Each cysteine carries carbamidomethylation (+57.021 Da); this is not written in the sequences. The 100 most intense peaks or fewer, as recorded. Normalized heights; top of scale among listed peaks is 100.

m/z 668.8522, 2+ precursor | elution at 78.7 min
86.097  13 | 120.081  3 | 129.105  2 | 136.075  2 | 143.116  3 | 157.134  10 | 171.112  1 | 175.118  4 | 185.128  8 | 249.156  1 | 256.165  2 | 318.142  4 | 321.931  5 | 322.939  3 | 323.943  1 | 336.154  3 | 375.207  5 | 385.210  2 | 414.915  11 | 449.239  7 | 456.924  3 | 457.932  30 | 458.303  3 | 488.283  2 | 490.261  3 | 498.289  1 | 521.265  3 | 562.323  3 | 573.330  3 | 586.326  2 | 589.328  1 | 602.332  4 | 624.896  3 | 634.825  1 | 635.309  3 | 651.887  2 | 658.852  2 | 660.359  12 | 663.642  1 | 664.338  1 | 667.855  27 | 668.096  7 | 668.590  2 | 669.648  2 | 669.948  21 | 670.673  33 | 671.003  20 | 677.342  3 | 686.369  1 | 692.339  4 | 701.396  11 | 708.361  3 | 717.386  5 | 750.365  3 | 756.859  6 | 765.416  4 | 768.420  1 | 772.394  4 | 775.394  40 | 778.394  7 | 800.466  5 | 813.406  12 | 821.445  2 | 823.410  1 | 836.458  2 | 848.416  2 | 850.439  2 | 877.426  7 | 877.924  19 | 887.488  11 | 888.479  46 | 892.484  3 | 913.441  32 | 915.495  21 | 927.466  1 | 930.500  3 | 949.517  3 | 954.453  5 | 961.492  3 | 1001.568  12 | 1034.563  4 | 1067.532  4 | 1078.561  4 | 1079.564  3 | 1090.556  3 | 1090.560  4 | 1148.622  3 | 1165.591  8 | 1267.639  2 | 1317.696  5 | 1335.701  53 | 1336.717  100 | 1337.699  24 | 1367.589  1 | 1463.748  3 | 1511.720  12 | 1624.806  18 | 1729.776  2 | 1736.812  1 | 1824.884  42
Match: STFLIDSEGVLR
Chance of being right: 0.90
PTMs: none
Theoretical neutral mass: 1335.7034 Da
Precursor error: -10.2 ppm
Matched intensity: 18%
Backbone bonds with an ion: 7 of 11
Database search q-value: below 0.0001
Observed mass: 1335.690 Da
Order not fixed by the main ion series: S1-T2, E8-L11
Fragment matches:
86.097 immonium L/I
120.081 immonium F
175.118 y1
318.142 b3-H2O
336.154 b3
449.239 b4
562.323 b5
573.330 y5
660.359 y6
677.342 b6
775.394 y7
888.479 y8
1001.568 y9
1148.622 y10
Probable co-eluting peptide: GLSYDVVNLPMK, charge 2, m/z 668.35; its peaks: b2 171.112, y3 375.207, y5 602.332, y6 701.396, y7 800.466, b8 848.416, y8 915.495, b9 961.492, y9 1078.561, y10 1165.591

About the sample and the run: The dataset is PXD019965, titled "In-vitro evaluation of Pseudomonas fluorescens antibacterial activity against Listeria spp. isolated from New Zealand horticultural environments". Sample: Pseudomonas fluorescens. The proteins underwent trypsin digestion. The instrument used was TripleTOF 6600.